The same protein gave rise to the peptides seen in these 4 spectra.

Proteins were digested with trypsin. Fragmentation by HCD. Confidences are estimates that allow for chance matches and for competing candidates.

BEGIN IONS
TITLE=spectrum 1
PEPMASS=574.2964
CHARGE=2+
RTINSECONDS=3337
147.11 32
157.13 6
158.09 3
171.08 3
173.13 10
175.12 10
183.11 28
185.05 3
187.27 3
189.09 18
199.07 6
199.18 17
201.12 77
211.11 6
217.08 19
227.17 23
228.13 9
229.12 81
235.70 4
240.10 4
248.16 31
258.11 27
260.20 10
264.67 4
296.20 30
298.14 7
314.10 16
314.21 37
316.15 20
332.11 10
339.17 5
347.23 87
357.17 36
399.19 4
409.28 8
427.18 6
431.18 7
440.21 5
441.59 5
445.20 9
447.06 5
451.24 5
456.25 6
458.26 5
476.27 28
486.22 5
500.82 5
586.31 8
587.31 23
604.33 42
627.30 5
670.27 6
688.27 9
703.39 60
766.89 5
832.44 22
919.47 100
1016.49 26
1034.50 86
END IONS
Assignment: IDSEVQEVTK (confident)
Assignments: y8 (919.47), y3 (347.23), y9 (1034.50), b2 (229.12), a2 (201.12), y6 (703.39), y5 (604.33), y1 (147.11), y2 (248.16), y4 (476.27), int QE (258.11), y9-H2O (1016.49), y7 (832.44), b3 (316.15), int SE (217.08), int SE-CO (189.09), int DSE-H2O (314.10), int DSE (332.11), b4 (445.20), int VQ (228.13), int DSEV (431.18), b3-H2O (298.14), int SE-H2O (199.07), int VQEV (456.25), b4-H2O (427.18), b2-H2O (211.11), int EVQE (486.22), y8-H2O++ (451.24), y4-H2O (458.26), int QE-H2O (240.10)

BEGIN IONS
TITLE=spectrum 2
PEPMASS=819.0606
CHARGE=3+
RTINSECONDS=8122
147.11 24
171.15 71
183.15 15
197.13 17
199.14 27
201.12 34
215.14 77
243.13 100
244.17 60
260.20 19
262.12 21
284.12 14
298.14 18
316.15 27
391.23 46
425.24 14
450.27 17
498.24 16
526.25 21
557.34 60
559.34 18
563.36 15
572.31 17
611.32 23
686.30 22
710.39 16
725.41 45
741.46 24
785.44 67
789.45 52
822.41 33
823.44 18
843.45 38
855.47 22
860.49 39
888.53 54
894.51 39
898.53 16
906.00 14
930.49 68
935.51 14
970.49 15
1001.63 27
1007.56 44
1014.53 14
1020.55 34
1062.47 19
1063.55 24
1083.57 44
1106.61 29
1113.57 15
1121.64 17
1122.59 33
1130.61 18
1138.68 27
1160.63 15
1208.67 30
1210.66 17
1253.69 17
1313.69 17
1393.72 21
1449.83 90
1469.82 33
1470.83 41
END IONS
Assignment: IEEGEQYNVGDVDFAGDLLFPK (confident)
Assignments: b2 (243.13), a2 (215.14), y2 (244.17), y7 (789.45), y3 (391.23), y9 (1007.56), y8 (860.49), y8-NH3 (843.45), y10 (1122.59), y1 (147.11), b6 (686.30), b9 (1062.47)

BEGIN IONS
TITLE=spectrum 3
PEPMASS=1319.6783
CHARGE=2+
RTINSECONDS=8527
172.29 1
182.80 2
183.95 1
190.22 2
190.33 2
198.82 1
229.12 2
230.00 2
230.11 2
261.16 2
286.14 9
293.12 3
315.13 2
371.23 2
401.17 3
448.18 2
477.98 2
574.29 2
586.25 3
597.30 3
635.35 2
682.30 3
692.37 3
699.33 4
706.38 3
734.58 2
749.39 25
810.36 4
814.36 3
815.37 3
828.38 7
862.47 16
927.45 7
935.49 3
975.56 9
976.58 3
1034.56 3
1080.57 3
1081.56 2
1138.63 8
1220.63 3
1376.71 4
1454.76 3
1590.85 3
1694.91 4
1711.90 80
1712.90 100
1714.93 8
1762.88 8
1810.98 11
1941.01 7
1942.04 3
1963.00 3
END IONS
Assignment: IDGLDGQEVPFSELYLLGGPYSLR (confident)
Assignments: y15 13C (1712.90), y15 (1711.90), y7 (749.39), y8 (862.47), y16 (1810.98), y9 (975.56), b3 (286.14), y10 (1138.63), b9 (927.45), b8 (828.38), b7 (699.33), y15-NH3 (1694.91), b8-H2O (810.36), int DGLD (401.17), y6 (692.37), y18++ (1034.56), b7-NH3 (682.30), y5 (635.35), b2 (229.12), int GQE (315.13), int PFSEL (574.29)

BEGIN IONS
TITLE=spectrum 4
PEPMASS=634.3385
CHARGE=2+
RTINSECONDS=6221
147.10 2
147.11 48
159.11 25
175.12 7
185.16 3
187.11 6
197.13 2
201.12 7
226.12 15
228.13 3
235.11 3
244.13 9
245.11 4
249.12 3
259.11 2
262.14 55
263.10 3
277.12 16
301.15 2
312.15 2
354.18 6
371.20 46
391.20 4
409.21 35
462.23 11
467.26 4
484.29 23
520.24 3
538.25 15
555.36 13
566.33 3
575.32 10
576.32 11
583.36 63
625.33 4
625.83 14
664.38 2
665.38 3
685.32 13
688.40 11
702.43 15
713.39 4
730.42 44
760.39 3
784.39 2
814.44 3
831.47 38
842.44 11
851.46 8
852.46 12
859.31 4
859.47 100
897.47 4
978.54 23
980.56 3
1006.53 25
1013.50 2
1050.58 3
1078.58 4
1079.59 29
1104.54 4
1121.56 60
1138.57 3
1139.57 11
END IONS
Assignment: RVDLVFEFDK (confident)
Assignments: b7 (859.47), b5 (583.36), b9 (1121.56), y2 (262.14), y1 (147.11), b3 (371.20), b6 (730.42), a7 (831.47), y3 (409.21), b8 (1006.53), b4 (484.29), a8 (978.54), int FE (277.12), a6 (702.43), y4 (538.25), p-NH3++ (625.83), y5 (685.32), a5 (555.36), b7-NH3 (842.44), y2-H2O (244.13), b3-NH3 (354.18), b9-NH3 (1104.54), p-H2O++ (625.33), y3-H2O (391.20), y2-NH3 (245.11), y7 (897.47), b4-NH3 (467.26), b6-NH3 (713.39), int FE-CO (249.12), b5-NH3 (566.33), y4-H2O (520.24), int FD (263.10), int FD-CO (235.11), int FE-H2O (259.11), y6 (784.39)
Looks chimeric with: SVGGLYIIGTER, 2+, precursor 632.85. Ions: y1 (175.12), b2 (187.11), b4 (301.15), y4 (462.23), y5 (575.32), y6 (688.40), y7 (851.46)

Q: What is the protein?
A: Outer membrane protein assembly factor BamA (B9G79_11370, A0A1Z3N9I4, Bdellovibrio bacteriovorus).

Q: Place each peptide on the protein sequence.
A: IDSEVQEVTK (176-185), IEEGEQYNVGDVDFAGDLLFPK (286-307), RVDLVFEFDK (360-369), IDGLDGQEVPFSELYLLGGPYSLR (651-674).

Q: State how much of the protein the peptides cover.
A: Residues covered: 66; residues in the protein: 799; coverage: 8%.